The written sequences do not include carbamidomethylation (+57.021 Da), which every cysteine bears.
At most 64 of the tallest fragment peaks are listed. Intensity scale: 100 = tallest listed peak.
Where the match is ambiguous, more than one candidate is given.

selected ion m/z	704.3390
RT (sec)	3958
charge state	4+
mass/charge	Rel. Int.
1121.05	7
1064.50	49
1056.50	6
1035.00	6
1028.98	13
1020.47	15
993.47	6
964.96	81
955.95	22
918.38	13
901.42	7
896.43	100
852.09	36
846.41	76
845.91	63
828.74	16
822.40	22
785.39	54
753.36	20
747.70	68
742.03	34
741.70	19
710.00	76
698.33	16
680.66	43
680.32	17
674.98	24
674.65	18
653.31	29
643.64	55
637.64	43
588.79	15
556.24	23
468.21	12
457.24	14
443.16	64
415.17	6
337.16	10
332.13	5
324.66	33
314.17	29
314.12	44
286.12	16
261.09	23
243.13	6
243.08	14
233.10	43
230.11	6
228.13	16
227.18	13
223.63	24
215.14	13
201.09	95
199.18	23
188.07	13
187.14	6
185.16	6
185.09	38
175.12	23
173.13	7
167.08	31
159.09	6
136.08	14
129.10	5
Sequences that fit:
1. EMAELIAQHTGQTVEQITADSDRDR 99%
Neutral mass: 2813.327 Da
Labelled peaks: y1 175.12, y3(2+) 223.63, y5(2+) 324.66, y8(2+) 468.21, y10(2+) 588.79, y11(2+) 653.31, y13(2+) 753.36, y15(2+) 845.91, y16(2+) 896.43, y17(2+) 964.96, y17(3+) 643.64, y18(2+) 1028.98, y19(2+) 1064.50, y19(3+) 710.00, y20(2+) 1121.05, y20(3+) 747.70, y21(3+) 785.39, y23(3+) 852.09, b2 261.09, b3 332.13, y8-NH3 918.38, y17-H2O(2+) 955.95, y18-NH3(2+) 1020.47, b2-H2O 243.08, b3-H2O 314.12, b4-H2O 443.16, b5-H2O 556.24, a2 233.10, IT-CO internal 187.14, LI-CO internal 199.18, AE internal 201.09, IT internal 215.14, LI internal 227.18, QT internal 230.11, EL internal 243.13, AEL internal 314.17, AQH internal 337.16, y15(2+) M+1 846.41

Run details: The enzyme used for digestion was trypsin. Instrument used: Q Exactive. Fragmentation used: HCD.